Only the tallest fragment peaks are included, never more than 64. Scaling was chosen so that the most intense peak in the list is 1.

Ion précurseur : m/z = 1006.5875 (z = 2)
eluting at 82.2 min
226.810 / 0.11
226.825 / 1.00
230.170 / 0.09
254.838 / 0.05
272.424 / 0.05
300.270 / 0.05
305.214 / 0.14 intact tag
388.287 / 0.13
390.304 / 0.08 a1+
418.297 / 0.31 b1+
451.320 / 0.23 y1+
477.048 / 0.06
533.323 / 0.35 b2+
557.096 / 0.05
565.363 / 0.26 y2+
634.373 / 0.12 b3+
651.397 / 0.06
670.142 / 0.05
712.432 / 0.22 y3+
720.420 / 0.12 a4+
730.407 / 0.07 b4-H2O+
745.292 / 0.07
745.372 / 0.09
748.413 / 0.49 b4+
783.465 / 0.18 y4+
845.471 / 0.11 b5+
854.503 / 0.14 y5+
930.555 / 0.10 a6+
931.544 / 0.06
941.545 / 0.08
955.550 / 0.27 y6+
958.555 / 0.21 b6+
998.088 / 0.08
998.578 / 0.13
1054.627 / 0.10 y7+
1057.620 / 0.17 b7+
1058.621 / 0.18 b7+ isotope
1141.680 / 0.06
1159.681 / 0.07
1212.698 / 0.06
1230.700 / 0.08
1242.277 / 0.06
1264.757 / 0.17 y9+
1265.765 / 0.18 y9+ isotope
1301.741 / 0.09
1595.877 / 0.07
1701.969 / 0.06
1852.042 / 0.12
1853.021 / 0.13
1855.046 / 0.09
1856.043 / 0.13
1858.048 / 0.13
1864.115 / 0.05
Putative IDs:
1. [TMTpro]-IDTNPIVTAAFNK[TMTpro], 0.99
Calculated monoisotopic mass: 2011.1599 Da
Share of listed intensity explained: 55%
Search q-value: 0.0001
Observed mass: 2011.160 Da
Residues the ladder does not order: none

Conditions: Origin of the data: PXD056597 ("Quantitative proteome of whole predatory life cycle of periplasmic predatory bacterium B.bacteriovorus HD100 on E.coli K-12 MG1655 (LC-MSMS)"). The sample material stems from Bdellovibrio bacteriovorus HD100. Experimental condition: strain: HD100 and K-12 MG1655; material: cell pellet; genotype: wild type; medium: Ca/HEPES buffer. Proteolysis: trypsin. MS instrument: Orbitrap Fusion Lumos.